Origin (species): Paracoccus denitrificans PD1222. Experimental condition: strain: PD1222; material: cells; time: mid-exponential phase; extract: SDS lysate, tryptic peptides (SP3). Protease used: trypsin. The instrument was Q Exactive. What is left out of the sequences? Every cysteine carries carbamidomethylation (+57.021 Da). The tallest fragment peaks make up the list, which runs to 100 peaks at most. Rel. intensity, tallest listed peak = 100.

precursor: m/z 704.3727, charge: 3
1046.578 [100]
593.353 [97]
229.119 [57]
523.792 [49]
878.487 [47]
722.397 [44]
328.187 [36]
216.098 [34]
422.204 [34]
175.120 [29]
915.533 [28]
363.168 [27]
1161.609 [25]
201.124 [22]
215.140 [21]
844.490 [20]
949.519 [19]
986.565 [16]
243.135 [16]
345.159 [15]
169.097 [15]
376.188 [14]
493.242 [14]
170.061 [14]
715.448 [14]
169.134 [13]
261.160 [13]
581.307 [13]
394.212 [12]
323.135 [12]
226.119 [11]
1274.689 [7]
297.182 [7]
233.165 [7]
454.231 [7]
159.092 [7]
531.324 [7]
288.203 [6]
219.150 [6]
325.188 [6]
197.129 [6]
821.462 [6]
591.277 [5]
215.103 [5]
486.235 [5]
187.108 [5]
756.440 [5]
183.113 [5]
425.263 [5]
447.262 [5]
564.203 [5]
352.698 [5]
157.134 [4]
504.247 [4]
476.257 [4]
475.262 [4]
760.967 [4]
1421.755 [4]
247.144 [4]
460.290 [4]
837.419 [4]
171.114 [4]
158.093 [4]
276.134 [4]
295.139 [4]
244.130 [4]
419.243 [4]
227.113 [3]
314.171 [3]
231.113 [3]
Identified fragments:
y1 +R 175.120
y2 +L 288.203
y3 +H 425.263
y5 +PA 593.353
y5(2+) 297.182
y6 +E 722.397
y7 +V 821.462
y8 +G 878.487
y9 +A 949.519
y10 +P 1046.578
y10(2+) 523.792
y11 +D 1161.609
y11(2+) 581.307
y12 +L 1274.689
y13 +F 1421.755
b2 +LD 229.119
b3 +V 328.187
b4 +F 475.262
b7 +SQF 837.419
y1-NH3 158.093
y6-H2O(2+) 352.698
a2 201.124
a4 447.262
int(PA) 169.097
int(DV-CO) 187.108
int(DV) 215.103
int(SQ) 216.098
int(VF-CO) 219.150
int(PAG) 226.119
int(FL-CO) 233.165
int(VF) 247.144
int(FL) 261.160
int(QF) 276.134
int(PAGV) 325.188
int(FSQ-H2O) 345.159
int(FSQ) 363.168
int(FLD) 376.188
int(PAHL) 419.243
int(PAGVE) 454.231
int(QFLD) 504.247
Top hit: LDVFSQFLDPAGVEPAHLR [good]
Chemical formula: C97H147N25O28 | Theoretical neutral mass: 2110.0847 Da | Precursor error: +5.5 ppm | Intensity explained: 72% | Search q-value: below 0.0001 | Protein: HTH-type transcriptional regulator MetR (Pden_2318, A1B4G5) | Residues: 203-221 | Protein's organism: Paracoccus denitrificans | Neutral mass: 2110.096 Da